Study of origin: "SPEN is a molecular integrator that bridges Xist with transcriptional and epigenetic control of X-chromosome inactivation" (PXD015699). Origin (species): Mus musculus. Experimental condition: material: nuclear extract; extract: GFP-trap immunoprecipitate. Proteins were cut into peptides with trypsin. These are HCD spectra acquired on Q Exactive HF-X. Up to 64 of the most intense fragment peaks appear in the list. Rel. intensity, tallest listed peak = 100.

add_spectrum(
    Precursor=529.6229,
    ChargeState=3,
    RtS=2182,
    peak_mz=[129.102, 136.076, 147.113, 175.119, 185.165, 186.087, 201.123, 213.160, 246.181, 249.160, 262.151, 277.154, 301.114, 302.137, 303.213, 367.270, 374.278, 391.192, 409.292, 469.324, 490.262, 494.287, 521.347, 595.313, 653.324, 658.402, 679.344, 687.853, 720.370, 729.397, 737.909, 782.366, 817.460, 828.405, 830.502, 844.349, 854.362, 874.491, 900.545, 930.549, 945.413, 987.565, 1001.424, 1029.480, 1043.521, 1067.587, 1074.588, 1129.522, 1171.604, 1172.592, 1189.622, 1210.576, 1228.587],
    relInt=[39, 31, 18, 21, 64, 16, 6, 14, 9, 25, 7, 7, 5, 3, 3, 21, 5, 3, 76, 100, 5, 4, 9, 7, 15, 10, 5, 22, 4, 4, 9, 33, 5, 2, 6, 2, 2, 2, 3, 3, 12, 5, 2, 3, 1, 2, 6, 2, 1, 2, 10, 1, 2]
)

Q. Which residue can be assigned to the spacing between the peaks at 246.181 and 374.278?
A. The step is 128.097; lysine (K) has residue mass 128.095 and matches it.

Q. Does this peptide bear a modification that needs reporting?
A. None.

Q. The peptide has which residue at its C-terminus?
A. Lysine, K.

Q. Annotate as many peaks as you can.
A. y1-H2O (129.102); y1 (147.113); a2 (185.165); b2 (213.160); y2 (246.181); int. GQD (301.114); y3 (374.278); y8^2+ (494.287); y4 (521.347); y10^2+ (595.313); y5 (658.402); y12-NH3^2+ (679.344); y12^2+ (687.853); y8 (987.565); y9 (1074.588); y10-H2O (1171.604); y10-NH3 (1172.592); y10 (1189.622)

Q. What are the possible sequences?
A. VIGQDSSEIHFKVK
Certainty: 0.99
Probably co-isolated: IYEYVESR, 2+, precursor 529.76. Ions: y1 (175.119); y2 (262.151); b2 (277.154); y3 (391.192); y4 (490.262); y5 (653.324); y6 (782.366)